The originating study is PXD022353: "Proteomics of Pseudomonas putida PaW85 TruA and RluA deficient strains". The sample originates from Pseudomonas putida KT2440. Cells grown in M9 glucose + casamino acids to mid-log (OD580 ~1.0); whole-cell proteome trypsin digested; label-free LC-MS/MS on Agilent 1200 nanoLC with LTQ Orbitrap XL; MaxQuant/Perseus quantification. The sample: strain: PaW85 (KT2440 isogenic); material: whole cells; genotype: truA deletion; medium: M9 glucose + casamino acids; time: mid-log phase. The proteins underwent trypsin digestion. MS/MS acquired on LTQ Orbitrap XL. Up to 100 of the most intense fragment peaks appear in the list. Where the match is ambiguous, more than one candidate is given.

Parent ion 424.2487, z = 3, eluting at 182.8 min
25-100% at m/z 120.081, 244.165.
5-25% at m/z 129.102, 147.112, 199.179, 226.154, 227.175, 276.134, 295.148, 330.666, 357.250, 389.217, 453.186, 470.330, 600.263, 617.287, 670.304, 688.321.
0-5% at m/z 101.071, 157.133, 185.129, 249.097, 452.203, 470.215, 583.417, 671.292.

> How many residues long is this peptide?
Peptide length = 11 residues.

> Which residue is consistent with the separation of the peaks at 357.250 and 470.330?
The distance between the peaks is 113.080, which fits the residue mass of leucine or isoleucine (L/I), 113.084.

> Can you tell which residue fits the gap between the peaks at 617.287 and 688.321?
The match is alanine (A): gap 71.034, residue mass 71.037.

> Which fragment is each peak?
y1 +K 147.11, y2 +P 244.17, y3 +I 357.25, y4 +I 470.33, y5 +L 583.42, b4 470.22, b5 +F 617.29, b6 +A 688.32, y1-H2O 129.10, y2-H2O 226.15, b2-NH3 249.10, b4-H2O 452.20, b4-NH3 453.19, b5-NH3 600.26, b6-H2O 670.30, b6-NH3 671.29, a1 101.07, a3 295.15, int AL-CO 157.13, int AL 185.13, int LI-CO 199.18, int LI 227.18, imm. F 120.08

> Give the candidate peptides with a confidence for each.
{"QHGFFALIIPK": 0.99}